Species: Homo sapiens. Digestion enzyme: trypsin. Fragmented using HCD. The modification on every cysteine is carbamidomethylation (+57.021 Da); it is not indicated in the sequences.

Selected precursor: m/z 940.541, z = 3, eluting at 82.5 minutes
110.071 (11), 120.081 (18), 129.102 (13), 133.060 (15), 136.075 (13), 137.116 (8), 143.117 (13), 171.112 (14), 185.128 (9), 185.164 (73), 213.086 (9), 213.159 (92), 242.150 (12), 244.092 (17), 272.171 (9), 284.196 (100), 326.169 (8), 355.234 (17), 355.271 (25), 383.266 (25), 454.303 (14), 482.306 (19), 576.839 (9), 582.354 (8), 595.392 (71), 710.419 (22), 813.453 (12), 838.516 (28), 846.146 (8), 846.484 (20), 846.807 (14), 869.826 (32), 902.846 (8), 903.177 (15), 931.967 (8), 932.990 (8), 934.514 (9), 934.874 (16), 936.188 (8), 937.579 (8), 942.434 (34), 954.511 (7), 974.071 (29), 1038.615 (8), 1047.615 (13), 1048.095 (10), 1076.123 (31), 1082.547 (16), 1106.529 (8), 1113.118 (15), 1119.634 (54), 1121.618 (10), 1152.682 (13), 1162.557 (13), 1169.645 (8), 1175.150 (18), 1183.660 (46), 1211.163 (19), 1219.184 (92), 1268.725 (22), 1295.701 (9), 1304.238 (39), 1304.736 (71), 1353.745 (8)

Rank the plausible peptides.
1) LVAVAQSGFPLRVESINTVKDLPLPR | near certain, 99%

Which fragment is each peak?
272.171  y(2) +PR
482.306  y(4) +PL
595.392  y(5) +L
710.419  y(6) +D
838.516  y(7) +K
937.579  y(8) +V
1038.615  y(9) +T
1152.682  y(10) +N
576.839  y(10)²⁺
974.071  y(17)²⁺
1047.615  y(18)²⁺ +F
1076.123  y(19)²⁺ +G
1119.634  y(20)²⁺ +S
1183.660  y(21)²⁺ +Q
1219.184  y(22)²⁺ +A
1268.725  y(23)²⁺ +V
846.146  y(23)³⁺
1304.238  y(24)²⁺ +A
869.826  y(24)³⁺
1353.745  y(25)²⁺ +V
902.846  y(25)³⁺
213.159  b(2) +LV
284.196  b(3) +A
383.266  b(4) +V
454.303  b(5) +A
582.354  b(6) +Q
1113.118  b(21)²⁺
1169.645  b(22)²⁺ +L
1175.150  y(21)-NH3²⁺
1295.701  y(24)-NH3²⁺
185.164  a(2)
355.271  a(4)
934.874  parent-NH3³⁺
143.117  int VA-CO
171.112  int VA
242.150  int AVA
326.169  int DLP
120.081  Imm-F
846.484  y(23)³⁺ iso1
903.177  y(25)³⁺ iso1
1304.736  y(24)²⁺ iso1